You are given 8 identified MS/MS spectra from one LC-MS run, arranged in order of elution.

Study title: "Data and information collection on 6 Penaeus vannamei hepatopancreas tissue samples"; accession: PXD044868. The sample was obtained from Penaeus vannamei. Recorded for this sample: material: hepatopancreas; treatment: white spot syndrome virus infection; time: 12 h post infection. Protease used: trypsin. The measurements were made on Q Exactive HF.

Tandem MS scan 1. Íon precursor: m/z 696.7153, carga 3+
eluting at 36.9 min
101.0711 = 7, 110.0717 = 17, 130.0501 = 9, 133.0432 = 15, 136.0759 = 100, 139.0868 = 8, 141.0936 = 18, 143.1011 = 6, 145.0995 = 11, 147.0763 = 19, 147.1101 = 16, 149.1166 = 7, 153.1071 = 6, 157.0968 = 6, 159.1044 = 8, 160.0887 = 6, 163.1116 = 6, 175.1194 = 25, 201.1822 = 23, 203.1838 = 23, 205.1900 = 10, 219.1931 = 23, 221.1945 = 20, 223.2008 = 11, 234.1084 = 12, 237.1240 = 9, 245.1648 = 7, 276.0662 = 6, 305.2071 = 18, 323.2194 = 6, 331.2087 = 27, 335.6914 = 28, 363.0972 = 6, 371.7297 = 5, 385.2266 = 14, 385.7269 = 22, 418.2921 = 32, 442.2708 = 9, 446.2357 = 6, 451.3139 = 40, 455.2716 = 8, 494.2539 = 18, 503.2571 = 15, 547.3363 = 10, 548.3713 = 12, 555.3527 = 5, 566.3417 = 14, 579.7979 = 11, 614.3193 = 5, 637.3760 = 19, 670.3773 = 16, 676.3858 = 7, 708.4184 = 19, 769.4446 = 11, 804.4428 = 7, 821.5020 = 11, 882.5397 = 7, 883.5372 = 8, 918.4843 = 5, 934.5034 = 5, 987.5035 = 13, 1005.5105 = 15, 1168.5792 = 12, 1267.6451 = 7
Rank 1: [iTRAQ8plex]-LEEQNSYVIAADK[iTRAQ8plex] (0.99)
Precursor mass error: -5.7 ppm | Bonds covered: 12 of 12 | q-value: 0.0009 | Protein: Peptidase M60 domain-containing protein (C7M84_018877, A0A423SGE8)
Fragment assignments:
101.0711 = 7 imm(Q), 110.0717 = 17 n/a, 130.0501 = 9 n/a, 133.0432 = 15 n/a, 136.0759 = 100 imm(Y), 139.0868 = 8 n/a, 141.0936 = 18 n/a, 143.1011 = 6 n/a, 145.0995 = 11 n/a, 147.0763 = 19 n/a, 147.1101 = 16 n/a, 149.1166 = 7 n/a, 153.1071 = 6 n/a, 157.0968 = 6 n/a, 159.1044 = 8 n/a, 160.0887 = 6 n/a, 163.1116 = 6 n/a, 175.1194 = 25 n/a, 201.1822 = 23 n/a, 203.1838 = 23 n/a, 205.1900 = 10 n/a, 219.1931 = 23 n/a, 221.1945 = 20 n/a, 223.2008 = 11 n/a, 234.1084 = 12 n/a, 237.1240 = 9 n/a, 245.1648 = 7 n/a, 276.0662 = 6 n/a, 305.2071 = 18 n/a, 323.2194 = 6 n/a, 331.2087 = 27 n/a, 335.6914 = 28 n/a, 363.0972 = 6 n/a, 371.7297 = 5 n/a, 385.2266 = 14 n/a, 385.7269 = 22 n/a, 418.2921 = 32 b1, 442.2708 = 9 n/a, 446.2357 = 6 n/a, 451.3139 = 40 y1, 455.2716 = 8 n/a, 494.2539 = 18 n/a, 503.2571 = 15 n/a, 547.3363 = 10 b2, 548.3713 = 12 n/a, 555.3527 = 5 n/a, 566.3417 = 14 y2, 579.7979 = 11 n/a, 614.3193 = 5 n/a, 637.3760 = 19 y3, 670.3773 = 16 n/a, 676.3858 = 7 b3, 708.4184 = 19 y4, 769.4446 = 11 n/a, 804.4428 = 7 b4, 821.5020 = 11 y5, 882.5397 = 7 n/a, 883.5372 = 8 n/a, 918.4843 = 5 b5, 934.5034 = 5 n/a, 987.5035 = 13 b6-H2O, 1005.5105 = 15 b6, 1168.5792 = 12 b7, 1267.6451 = 7 b8

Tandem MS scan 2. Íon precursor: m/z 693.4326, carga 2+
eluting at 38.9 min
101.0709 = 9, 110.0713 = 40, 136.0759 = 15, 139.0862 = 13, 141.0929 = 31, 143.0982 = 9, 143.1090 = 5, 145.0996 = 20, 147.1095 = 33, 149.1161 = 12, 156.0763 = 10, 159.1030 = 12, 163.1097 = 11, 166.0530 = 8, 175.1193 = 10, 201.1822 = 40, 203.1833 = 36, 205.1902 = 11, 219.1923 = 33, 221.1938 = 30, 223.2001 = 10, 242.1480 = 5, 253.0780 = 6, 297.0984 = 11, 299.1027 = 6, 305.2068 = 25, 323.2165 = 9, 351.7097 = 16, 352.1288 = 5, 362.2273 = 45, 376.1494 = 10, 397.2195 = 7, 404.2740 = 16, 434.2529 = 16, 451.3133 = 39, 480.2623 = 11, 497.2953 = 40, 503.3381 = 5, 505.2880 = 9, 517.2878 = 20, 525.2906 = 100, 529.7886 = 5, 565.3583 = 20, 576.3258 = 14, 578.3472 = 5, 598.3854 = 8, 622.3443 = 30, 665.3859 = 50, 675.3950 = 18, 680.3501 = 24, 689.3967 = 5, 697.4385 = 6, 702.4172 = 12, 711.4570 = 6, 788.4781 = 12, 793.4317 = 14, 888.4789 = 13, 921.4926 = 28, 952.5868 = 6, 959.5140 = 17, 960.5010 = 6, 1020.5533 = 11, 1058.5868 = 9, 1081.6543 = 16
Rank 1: [iTRAQ8plex]-EAAVIFK[iTRAQ8plex] (0.90)
Precursor mass error: -2.4 ppm | Bonds covered: 6 of 6 | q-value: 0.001 | Protein: Lysosomal protein NCU-G1 (C7M84_024162, A0A3R7QY22)
Fragment assignments:
101.0709 = 9 n/a, 110.0713 = 40 n/a, 136.0759 = 15 n/a, 139.0862 = 13 n/a, 141.0929 = 31 n/a, 143.0982 = 9 n/a, 143.1090 = 5 n/a, 145.0996 = 20 n/a, 147.1095 = 33 n/a, 149.1161 = 12 n/a, 156.0763 = 10 n/a, 159.1030 = 12 n/a, 163.1097 = 11 n/a, 166.0530 = 8 n/a, 175.1193 = 10 n/a, 201.1822 = 40 n/a, 203.1833 = 36 n/a, 205.1902 = 11 n/a, 219.1923 = 33 n/a, 221.1938 = 30 n/a, 223.2001 = 10 n/a, 242.1480 = 5 n/a, 253.0780 = 6 n/a, 297.0984 = 11 n/a, 299.1027 = 6 n/a, 305.2068 = 25 n/a, 323.2165 = 9 n/a, 351.7097 = 16 n/a, 352.1288 = 5 n/a, 362.2273 = 45 n/a, 376.1494 = 10 n/a, 397.2195 = 7 n/a, 404.2740 = 16 n/a, 434.2529 = 16 b1, 451.3133 = 39 y1, 480.2623 = 11 n/a, 497.2953 = 40 n/a, 503.3381 = 5 n/a, 505.2880 = 9 b2, 517.2878 = 20 n/a, 525.2906 = 100 n/a, 529.7886 = 5 n/a, 565.3583 = 20 n/a, 576.3258 = 14 b3, 578.3472 = 5 n/a, 598.3854 = 8 y2, 622.3443 = 30 n/a, 665.3859 = 50 n/a, 675.3950 = 18 b4, 680.3501 = 24 n/a, 689.3967 = 5 n/a, 697.4385 = 6 n/a, 702.4172 = 12 n/a, 711.4570 = 6 y3, 788.4781 = 12 b5, 793.4317 = 14 n/a, 888.4789 = 13 n/a, 921.4926 = 28 n/a, 952.5868 = 6 n/a, 959.5140 = 17 n/a, 960.5010 = 6 n/a, 1020.5533 = 11 n/a, 1058.5868 = 9 n/a, 1081.6543 = 16 n/a

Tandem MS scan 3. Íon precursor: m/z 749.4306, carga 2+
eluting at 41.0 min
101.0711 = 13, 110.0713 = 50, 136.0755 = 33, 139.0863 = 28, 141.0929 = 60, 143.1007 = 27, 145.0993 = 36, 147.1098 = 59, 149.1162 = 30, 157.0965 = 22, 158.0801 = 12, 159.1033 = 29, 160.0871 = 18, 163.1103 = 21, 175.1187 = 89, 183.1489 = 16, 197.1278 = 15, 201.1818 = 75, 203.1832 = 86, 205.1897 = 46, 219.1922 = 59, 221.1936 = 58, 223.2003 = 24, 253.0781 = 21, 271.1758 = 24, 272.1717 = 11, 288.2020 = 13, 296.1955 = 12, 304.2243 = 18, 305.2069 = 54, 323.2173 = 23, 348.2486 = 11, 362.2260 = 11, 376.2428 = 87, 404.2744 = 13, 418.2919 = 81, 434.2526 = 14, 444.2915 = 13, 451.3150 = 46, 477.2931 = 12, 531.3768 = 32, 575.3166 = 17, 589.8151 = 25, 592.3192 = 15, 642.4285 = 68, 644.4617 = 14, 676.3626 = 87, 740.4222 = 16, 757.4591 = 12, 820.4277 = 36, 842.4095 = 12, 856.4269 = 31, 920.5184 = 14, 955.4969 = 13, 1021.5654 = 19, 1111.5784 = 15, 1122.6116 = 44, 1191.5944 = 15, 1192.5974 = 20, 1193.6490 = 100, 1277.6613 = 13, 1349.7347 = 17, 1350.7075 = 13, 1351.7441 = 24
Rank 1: [iTRAQ8plex]-ATTYDVVGVIR (0.99)
Precursor mass error: -2.6 ppm | Bonds covered: 10 of 10 | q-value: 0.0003 | Protein: Aminopeptidase NAALADL1 (C7M84_003070, A0A423TP75)
Fragment assignments:
101.0711 = 13 n/a, 110.0713 = 50 n/a, 136.0755 = 33 imm(Y), 139.0863 = 28 n/a, 141.0929 = 60 n/a, 143.1007 = 27 n/a, 145.0993 = 36 n/a, 147.1098 = 59 n/a, 149.1162 = 30 n/a, 157.0965 = 22 n/a, 158.0801 = 12 n/a, 159.1033 = 29 n/a, 160.0871 = 18 n/a, 163.1103 = 21 n/a, 175.1187 = 89 y1, 183.1489 = 16 n/a, 197.1278 = 15 n/a, 201.1818 = 75 n/a, 203.1832 = 86 n/a, 205.1897 = 46 n/a, 219.1922 = 59 n/a, 221.1936 = 58 n/a, 223.2003 = 24 n/a, 253.0781 = 21 n/a, 271.1758 = 24 y2-NH3, 272.1717 = 11 n/a, 288.2020 = 13 y2, 296.1955 = 12 n/a, 304.2243 = 18 n/a, 305.2069 = 54 n/a, 323.2173 = 23 n/a, 348.2486 = 11 a1, 362.2260 = 11 n/a, 376.2428 = 87 b1, 404.2744 = 13 n/a, 418.2919 = 81 n/a, 434.2526 = 14 n/a, 444.2915 = 13 y4, 451.3150 = 46 n/a, 477.2931 = 12 b2, 531.3768 = 32 n/a, 575.3166 = 17 n/a, 589.8151 = 25 n/a, 592.3192 = 15 n/a, 642.4285 = 68 y6, 644.4617 = 14 n/a, 676.3626 = 87 n/a, 740.4222 = 16 parent-H2O^2, 757.4591 = 12 y7, 820.4277 = 36 n/a, 842.4095 = 12 n/a, 856.4269 = 31 b5, 920.5184 = 14 y8, 955.4969 = 13 b6, 1021.5654 = 19 y9, 1111.5784 = 15 b8, 1122.6116 = 44 y10, 1191.5944 = 15 n/a, 1192.5974 = 20 n/a, 1193.6490 = 100 n/a, 1277.6613 = 13 n/a, 1349.7347 = 17 n/a, 1350.7075 = 13 n/a, 1351.7441 = 24 n/a

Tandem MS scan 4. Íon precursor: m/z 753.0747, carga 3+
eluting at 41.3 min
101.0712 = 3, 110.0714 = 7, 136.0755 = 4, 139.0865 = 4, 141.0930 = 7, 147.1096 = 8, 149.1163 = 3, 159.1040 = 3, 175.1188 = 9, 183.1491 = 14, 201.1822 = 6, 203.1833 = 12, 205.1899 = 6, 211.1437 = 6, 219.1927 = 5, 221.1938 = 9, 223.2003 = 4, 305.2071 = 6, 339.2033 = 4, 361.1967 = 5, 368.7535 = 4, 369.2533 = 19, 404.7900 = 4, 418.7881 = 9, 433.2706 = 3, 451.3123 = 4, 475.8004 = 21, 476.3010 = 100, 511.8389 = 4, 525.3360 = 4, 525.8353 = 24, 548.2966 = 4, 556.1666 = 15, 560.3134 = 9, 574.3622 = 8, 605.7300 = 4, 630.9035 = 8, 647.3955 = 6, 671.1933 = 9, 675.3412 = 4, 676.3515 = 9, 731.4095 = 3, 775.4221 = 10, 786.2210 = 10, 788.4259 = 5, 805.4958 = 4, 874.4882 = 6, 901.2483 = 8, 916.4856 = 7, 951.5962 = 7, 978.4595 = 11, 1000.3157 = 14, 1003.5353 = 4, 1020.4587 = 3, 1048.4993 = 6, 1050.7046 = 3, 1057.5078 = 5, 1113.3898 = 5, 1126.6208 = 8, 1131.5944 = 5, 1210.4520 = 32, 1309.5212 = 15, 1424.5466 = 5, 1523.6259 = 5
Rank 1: [iTRAQ8plex]-QDQVVEQPIQLDGLSQR (0.90)
Precursor mass error: +0.3 ppm | Bonds covered: 12 of 16 | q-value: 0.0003 | Protein: Putative arylsulfatase D-like (C7M84_016689, A0A423SM42)
Fragment assignments:
101.0712 = 3 imm(Q), 110.0714 = 7 n/a, 136.0755 = 4 n/a, 139.0865 = 4 n/a, 141.0930 = 7 n/a, 147.1096 = 8 n/a, 149.1163 = 3 n/a, 159.1040 = 3 n/a, 175.1188 = 9 y1, 183.1491 = 14 n/a, 201.1822 = 6 n/a, 203.1833 = 12 n/a, 205.1899 = 6 n/a, 211.1437 = 6 n/a, 219.1927 = 5 n/a, 221.1938 = 9 n/a, 223.2003 = 4 n/a, 305.2071 = 6 n/a, 339.2033 = 4 n/a, 361.1967 = 5 n/a, 368.7535 = 4 n/a, 369.2533 = 19 n/a, 404.7900 = 4 n/a, 418.7881 = 9 n/a, 433.2706 = 3 b1, 451.3123 = 4 n/a, 475.8004 = 21 n/a, 476.3010 = 100 n/a, 511.8389 = 4 n/a, 525.3360 = 4 n/a, 525.8353 = 24 n/a, 548.2966 = 4 b2, 556.1666 = 15 n/a, 560.3134 = 9 y5, 574.3622 = 8 n/a, 605.7300 = 4 n/a, 630.9035 = 8 n/a, 647.3955 = 6 n/a, 671.1933 = 9 n/a, 675.3412 = 4 y6, 676.3515 = 9 b3, 731.4095 = 3 n/a, 775.4221 = 10 b4, 786.2210 = 10 n/a, 788.4259 = 5 y7, 805.4958 = 4 n/a, 874.4882 = 6 b5, 901.2483 = 8 n/a, 916.4856 = 7 y8, 951.5962 = 7 n/a, 978.4595 = 11 n/a, 1000.3157 = 14 n/a, 1003.5353 = 4 b6, 1020.4587 = 3 n/a, 1048.4993 = 6 n/a, 1050.7046 = 3 n/a, 1057.5078 = 5 n/a, 1113.3898 = 5 n/a, 1126.6208 = 8 y10, 1131.5944 = 5 b7, 1210.4520 = 32 n/a, 1309.5212 = 15 n/a, 1424.5466 = 5 n/a, 1523.6259 = 5 n/a

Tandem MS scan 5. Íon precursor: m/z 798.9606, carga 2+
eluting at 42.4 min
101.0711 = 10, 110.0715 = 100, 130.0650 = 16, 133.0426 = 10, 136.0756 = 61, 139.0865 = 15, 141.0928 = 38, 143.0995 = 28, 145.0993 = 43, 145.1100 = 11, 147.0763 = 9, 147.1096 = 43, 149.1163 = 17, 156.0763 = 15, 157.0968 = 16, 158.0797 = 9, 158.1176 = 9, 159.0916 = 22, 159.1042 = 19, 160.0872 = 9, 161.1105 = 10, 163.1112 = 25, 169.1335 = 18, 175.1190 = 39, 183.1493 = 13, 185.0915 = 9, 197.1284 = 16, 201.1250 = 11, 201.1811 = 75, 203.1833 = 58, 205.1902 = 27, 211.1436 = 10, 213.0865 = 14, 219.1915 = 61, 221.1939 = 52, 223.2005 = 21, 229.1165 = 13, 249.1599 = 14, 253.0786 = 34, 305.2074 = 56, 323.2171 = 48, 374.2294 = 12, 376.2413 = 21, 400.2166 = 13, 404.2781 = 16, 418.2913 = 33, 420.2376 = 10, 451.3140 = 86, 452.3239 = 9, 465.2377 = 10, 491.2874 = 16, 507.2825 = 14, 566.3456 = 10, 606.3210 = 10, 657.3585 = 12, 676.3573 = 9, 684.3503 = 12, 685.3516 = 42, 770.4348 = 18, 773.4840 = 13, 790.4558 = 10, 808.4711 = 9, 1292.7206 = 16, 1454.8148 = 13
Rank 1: [iTRAQ8plex]-WNAIELDK[iTRAQ8plex] (0.90)
Precursor mass error: -4.1 ppm | Bonds covered: 4 of 7 | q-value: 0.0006
Fragment assignments:
101.0711 = 10 n/a, 110.0715 = 100 n/a, 130.0650 = 16 n/a, 133.0426 = 10 n/a, 136.0756 = 61 n/a, 139.0865 = 15 n/a, 141.0928 = 38 n/a, 143.0995 = 28 n/a, 145.0993 = 43 n/a, 145.1100 = 11 n/a, 147.0763 = 9 n/a, 147.1096 = 43 n/a, 149.1163 = 17 n/a, 156.0763 = 15 n/a, 157.0968 = 16 n/a, 158.0797 = 9 n/a, 158.1176 = 9 n/a, 159.0916 = 22 imm(W), 159.1042 = 19 n/a, 160.0872 = 9 n/a, 161.1105 = 10 n/a, 163.1112 = 25 n/a, 169.1335 = 18 n/a, 175.1190 = 39 n/a, 183.1493 = 13 n/a, 185.0915 = 9 n/a, 197.1284 = 16 n/a, 201.1250 = 11 n/a, 201.1811 = 75 n/a, 203.1833 = 58 n/a, 205.1902 = 27 n/a, 211.1436 = 10 n/a, 213.0865 = 14 n/a, 219.1915 = 61 n/a, 221.1939 = 52 n/a, 223.2005 = 21 n/a, 229.1165 = 13 n/a, 249.1599 = 14 n/a, 253.0786 = 34 n/a, 305.2074 = 56 n/a, 323.2171 = 48 n/a, 374.2294 = 12 n/a, 376.2413 = 21 n/a, 400.2166 = 13 n/a, 404.2781 = 16 n/a, 418.2913 = 33 n/a, 420.2376 = 10 n/a, 451.3140 = 86 y1, 452.3239 = 9 n/a, 465.2377 = 10 n/a, 491.2874 = 16 b1, 507.2825 = 14 n/a, 566.3456 = 10 y2, 606.3210 = 10 n/a, 657.3585 = 12 n/a, 676.3573 = 9 n/a, 684.3503 = 12 n/a, 685.3516 = 42 n/a, 770.4348 = 18 n/a, 773.4840 = 13 n/a, 790.4558 = 10 parent-NH3^2, 808.4711 = 9 y4, 1292.7206 = 16 n/a, 1454.8148 = 13 n/a

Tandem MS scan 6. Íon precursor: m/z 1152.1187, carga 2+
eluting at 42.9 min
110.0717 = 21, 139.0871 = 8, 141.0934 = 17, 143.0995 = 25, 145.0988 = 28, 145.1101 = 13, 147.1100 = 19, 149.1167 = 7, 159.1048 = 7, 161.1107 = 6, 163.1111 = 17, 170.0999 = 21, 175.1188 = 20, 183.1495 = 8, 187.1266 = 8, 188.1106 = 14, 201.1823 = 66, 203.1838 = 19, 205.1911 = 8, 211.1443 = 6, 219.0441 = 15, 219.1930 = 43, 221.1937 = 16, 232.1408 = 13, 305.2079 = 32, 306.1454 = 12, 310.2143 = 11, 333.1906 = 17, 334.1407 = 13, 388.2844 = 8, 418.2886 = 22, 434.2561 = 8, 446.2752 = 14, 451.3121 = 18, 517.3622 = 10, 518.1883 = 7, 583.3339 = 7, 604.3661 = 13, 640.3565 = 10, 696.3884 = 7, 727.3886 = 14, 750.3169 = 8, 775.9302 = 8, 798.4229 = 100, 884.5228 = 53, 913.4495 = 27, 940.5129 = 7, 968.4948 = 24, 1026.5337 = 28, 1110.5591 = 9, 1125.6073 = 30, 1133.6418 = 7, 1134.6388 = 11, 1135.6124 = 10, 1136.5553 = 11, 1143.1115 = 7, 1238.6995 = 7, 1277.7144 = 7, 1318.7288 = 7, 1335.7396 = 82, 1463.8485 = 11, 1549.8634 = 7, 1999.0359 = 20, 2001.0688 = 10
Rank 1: [Acetyl]-SGFSDK[iTRAQ8plex]PIVIDASGHLTGR (0.99)
Precursor mass error: +0.2 ppm | Bonds covered: 15 of 18 | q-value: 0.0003 | Protein: Large ribosomal subunit protein uL13 (C7M84_011533, A0A3R7Q736)
Fragment assignments:
110.0717 = 21 imm(H), 139.0871 = 8 n/a, 141.0934 = 17 n/a, 143.0995 = 25 n/a, 145.0988 = 28 n/a, 145.1101 = 13 n/a, 147.1100 = 19 n/a, 149.1167 = 7 n/a, 159.1048 = 7 n/a, 161.1107 = 6 n/a, 163.1111 = 17 n/a, 170.0999 = 21 n/a, 175.1188 = 20 y1, 183.1495 = 8 int. PI-CO, 187.1266 = 8 n/a, 188.1106 = 14 n/a, 201.1823 = 66 n/a, 203.1838 = 19 n/a, 205.1911 = 8 n/a, 211.1443 = 6 int. PI, 219.0441 = 15 n/a, 219.1930 = 43 n/a, 221.1937 = 16 n/a, 232.1408 = 13 y2, 305.2079 = 32 n/a, 306.1454 = 12 a3, 310.2143 = 11 int. PIV, 333.1906 = 17 y3, 334.1407 = 13 b3, 388.2844 = 8 n/a, 418.2886 = 22 n/a, 434.2561 = 8 n/a, 446.2752 = 14 y4, 451.3121 = 18 n/a, 517.3622 = 10 n/a, 518.1883 = 7 b5-H2O, 583.3339 = 7 y5, 604.3661 = 13 n/a, 640.3565 = 10 y6, 696.3884 = 7 n/a, 727.3886 = 14 y7, 750.3169 = 8 n/a, 775.9302 = 8 n/a, 798.4229 = 100 y8, 884.5228 = 53 y14^2, 913.4495 = 27 y9, 940.5129 = 7 a6, 968.4948 = 24 b6, 1026.5337 = 28 y10, 1110.5591 = 9 n/a, 1125.6073 = 30 y11, 1133.6418 = 7 n/a, 1134.6388 = 11 n/a, 1135.6124 = 10 n/a, 1136.5553 = 11 n/a, 1143.1115 = 7 parent-H2O^2, 1238.6995 = 7 y12, 1277.7144 = 7 b9, 1318.7288 = 7 y13-NH3, 1335.7396 = 82 y13, 1463.8485 = 11 n/a, 1549.8634 = 7 n/a, 1999.0359 = 20 n/a, 2001.0688 = 10 n/a

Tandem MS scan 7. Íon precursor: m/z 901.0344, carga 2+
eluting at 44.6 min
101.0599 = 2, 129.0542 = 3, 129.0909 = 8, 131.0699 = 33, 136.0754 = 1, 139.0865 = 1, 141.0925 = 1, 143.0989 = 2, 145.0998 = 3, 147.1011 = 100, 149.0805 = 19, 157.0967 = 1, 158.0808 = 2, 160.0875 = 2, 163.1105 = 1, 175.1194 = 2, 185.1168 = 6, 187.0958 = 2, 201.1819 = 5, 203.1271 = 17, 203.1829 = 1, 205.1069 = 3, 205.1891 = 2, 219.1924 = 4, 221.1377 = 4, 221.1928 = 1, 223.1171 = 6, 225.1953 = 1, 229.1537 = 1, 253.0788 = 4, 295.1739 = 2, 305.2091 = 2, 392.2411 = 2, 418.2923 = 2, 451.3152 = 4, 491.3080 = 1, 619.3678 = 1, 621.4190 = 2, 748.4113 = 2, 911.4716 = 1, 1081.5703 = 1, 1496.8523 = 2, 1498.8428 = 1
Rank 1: [iTRAQ8plex]-SVQEYLGVGLK[iTRAQ8plex] (0.90)
Precursor mass error: -3.6 ppm | Bonds covered: 8 of 10 | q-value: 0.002 | Protein: Protein transport protein SEC23 (C7M84_020707, A0A3R7SHH5)
Fragment assignments:
101.0599 = 2 n/a, 129.0542 = 3 n/a, 129.0909 = 8 n/a, 131.0699 = 33 n/a, 136.0754 = 1 imm(Y), 139.0865 = 1 n/a, 141.0925 = 1 n/a, 143.0989 = 2 n/a, 145.0998 = 3 n/a, 147.1011 = 100 n/a, 149.0805 = 19 n/a, 157.0967 = 1 n/a, 158.0808 = 2 n/a, 160.0875 = 2 n/a, 163.1105 = 1 n/a, 175.1194 = 2 n/a, 185.1168 = 6 n/a, 187.0958 = 2 n/a, 201.1819 = 5 n/a, 203.1271 = 17 n/a, 203.1829 = 1 n/a, 205.1069 = 3 n/a, 205.1891 = 2 n/a, 219.1924 = 4 n/a, 221.1377 = 4 n/a, 221.1928 = 1 n/a, 223.1171 = 6 n/a, 225.1953 = 1 n/a, 229.1537 = 1 n/a, 253.0788 = 4 n/a, 295.1739 = 2 n/a, 305.2091 = 2 cleaved tag, 392.2411 = 2 b1, 418.2923 = 2 n/a, 451.3152 = 4 y1, 491.3080 = 1 b2, 619.3678 = 1 b3, 621.4190 = 2 y3, 748.4113 = 2 b4, 911.4716 = 1 b5, 1081.5703 = 1 b7, 1496.8523 = 2 n/a, 1498.8428 = 1 n/a

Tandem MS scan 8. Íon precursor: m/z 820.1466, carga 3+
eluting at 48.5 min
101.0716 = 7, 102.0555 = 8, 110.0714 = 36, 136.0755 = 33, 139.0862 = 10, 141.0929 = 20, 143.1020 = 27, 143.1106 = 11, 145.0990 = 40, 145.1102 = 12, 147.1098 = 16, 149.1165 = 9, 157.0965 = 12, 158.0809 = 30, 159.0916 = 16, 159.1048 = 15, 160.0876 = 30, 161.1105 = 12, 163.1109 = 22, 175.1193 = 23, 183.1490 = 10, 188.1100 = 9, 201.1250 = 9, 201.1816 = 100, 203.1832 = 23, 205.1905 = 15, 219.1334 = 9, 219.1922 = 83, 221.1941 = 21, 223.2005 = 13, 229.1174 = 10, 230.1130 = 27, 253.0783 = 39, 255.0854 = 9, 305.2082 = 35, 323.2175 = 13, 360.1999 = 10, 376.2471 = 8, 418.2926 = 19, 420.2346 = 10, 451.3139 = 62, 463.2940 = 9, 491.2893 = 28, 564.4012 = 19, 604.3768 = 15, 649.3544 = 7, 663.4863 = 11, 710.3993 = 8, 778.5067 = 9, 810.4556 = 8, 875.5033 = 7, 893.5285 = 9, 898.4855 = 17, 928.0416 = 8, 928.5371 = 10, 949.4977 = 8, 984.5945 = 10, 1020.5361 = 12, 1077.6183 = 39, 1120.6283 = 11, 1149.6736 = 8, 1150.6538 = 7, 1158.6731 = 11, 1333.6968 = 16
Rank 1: [iTRAQ8plex]-WLSEEALK[iTRAQ8plex]DDVLK[iTRAQ8plex] (0.99)
Precursor mass error: -2.7 ppm | Bonds covered: 9 of 12 | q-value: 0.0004 | Protein: Heat shock protein 90 (C7M84_018744, A0A3R7SJB0)
Fragment assignments:
101.0716 = 7 n/a, 102.0555 = 8 imm(E), 110.0714 = 36 n/a, 136.0755 = 33 n/a, 139.0862 = 10 n/a, 141.0929 = 20 n/a, 143.1020 = 27 n/a, 143.1106 = 11 n/a, 145.0990 = 40 n/a, 145.1102 = 12 n/a, 147.1098 = 16 n/a, 149.1165 = 9 n/a, 157.0965 = 12 n/a, 158.0809 = 30 n/a, 159.0916 = 16 imm(W), 159.1048 = 15 n/a, 160.0876 = 30 n/a, 161.1105 = 12 n/a, 163.1109 = 22 n/a, 175.1193 = 23 n/a, 183.1490 = 10 n/a, 188.1100 = 9 n/a, 201.1250 = 9 n/a, 201.1816 = 100 n/a, 203.1832 = 23 n/a, 205.1905 = 15 n/a, 219.1334 = 9 n/a, 219.1922 = 83 n/a, 221.1941 = 21 n/a, 223.2005 = 13 n/a, 229.1174 = 10 n/a, 230.1130 = 27 n/a, 253.0783 = 39 n/a, 255.0854 = 9 n/a, 305.2082 = 35 n/a, 323.2175 = 13 n/a, 360.1999 = 10 n/a, 376.2471 = 8 n/a, 418.2926 = 19 n/a, 420.2346 = 10 n/a, 451.3139 = 62 y1, 463.2940 = 9 a1, 491.2893 = 28 b1, 564.4012 = 19 y2, 604.3768 = 15 b2, 649.3544 = 7 n/a, 663.4863 = 11 n/a, 710.3993 = 8 n/a, 778.5067 = 9 y4, 810.4556 = 8 n/a, 875.5033 = 7 y5-H2O, 893.5285 = 9 y5, 898.4855 = 17 b10^2, 928.0416 = 8 y11^2, 928.5371 = 10 y11^2 M+1, 949.4977 = 8 b5, 984.5945 = 10 y12^2, 1020.5361 = 12 b6, 1077.6183 = 39 n/a, 1120.6283 = 11 n/a, 1149.6736 = 8 n/a, 1150.6538 = 7 n/a, 1158.6731 = 11 n/a, 1333.6968 = 16 n/a